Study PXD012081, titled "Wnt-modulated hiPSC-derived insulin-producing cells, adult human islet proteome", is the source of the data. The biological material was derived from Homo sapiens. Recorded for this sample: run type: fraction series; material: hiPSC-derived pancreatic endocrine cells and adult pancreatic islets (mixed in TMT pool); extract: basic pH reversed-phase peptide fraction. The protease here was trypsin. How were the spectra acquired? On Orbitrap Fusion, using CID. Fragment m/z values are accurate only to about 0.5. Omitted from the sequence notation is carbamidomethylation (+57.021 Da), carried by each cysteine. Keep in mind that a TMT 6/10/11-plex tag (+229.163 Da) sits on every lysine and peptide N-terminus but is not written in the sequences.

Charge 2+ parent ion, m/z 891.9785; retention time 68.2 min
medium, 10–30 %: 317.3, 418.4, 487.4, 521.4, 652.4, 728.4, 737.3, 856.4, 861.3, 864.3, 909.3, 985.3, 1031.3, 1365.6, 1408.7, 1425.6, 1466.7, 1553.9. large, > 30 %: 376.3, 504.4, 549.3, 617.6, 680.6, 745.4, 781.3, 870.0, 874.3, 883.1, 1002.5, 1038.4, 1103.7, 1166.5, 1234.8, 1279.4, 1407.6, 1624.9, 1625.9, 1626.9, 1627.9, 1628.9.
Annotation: [(376.3, "y1"), (504.4, "y2"), (617.6, "y3"), (745.4, "y4"), (874.3, "y5"), (1002.5, "y6"), (1103.7, "y7"), (1234.8, "y8"), (1365.6, "y9"), (1466.7, "y10"), (317.3, "b1"), (418.4, "b2"), (549.3, "b3"), (680.6, "b4"), (781.3, "b5"), (909.3, "b6"), (1038.4, "b7"), (1166.5, "b8"), (1279.4, "b9"), (1407.6, "b10"), (487.4, "y2-NH3"), (728.4, "y4-NH3"), (856.4, "y5-H2O"), (521.4, "a3"), (652.4, "a4"), (883.1, "precursor-H2O²⁺"), (1408.7, "b10 isotope")]
Peptide call: STMMTQEQIQK
Confidence: confident
Elemental formula: C69[13C]8H133N17[15N]2O24S2
Theoretical neutral mass: 1781.9421 Da
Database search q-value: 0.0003
From protein: Unconventional myosin-VI (MYO6, Q9UM54)
Residues: 887-897
Species: Homo sapiens